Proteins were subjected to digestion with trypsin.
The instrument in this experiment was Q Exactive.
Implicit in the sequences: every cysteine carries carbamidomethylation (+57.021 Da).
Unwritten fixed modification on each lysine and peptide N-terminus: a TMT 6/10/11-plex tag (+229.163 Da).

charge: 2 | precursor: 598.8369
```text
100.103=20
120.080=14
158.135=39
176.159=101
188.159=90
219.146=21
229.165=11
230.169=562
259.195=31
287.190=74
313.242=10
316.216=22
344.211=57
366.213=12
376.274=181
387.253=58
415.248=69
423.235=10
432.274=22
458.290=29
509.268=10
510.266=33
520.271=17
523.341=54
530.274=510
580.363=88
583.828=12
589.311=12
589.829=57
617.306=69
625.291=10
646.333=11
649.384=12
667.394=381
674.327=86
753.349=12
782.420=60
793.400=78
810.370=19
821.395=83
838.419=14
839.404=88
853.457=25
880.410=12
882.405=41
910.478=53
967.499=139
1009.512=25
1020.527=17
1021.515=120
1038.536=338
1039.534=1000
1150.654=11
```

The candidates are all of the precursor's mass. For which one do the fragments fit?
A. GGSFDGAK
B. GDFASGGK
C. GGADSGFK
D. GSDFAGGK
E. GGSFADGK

C, sequence GGADSGFK.

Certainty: 0.99
Peak identities:
376.274: y1
523.341: y2
580.363: y3
667.394: y4
782.420: y5
853.457: y6
910.478: y7
287.190: b1
344.211: b2
415.248: b3
530.274: b4
617.306: b5
674.327: b6
821.395: b7
649.384: y4-H2O
259.195: a1
316.216: a2
387.253: a3
589.311: a5
646.333: a6
793.400: a7
589.829: parent-H2O++
120.080: imm(F)
230.169: cleaved tag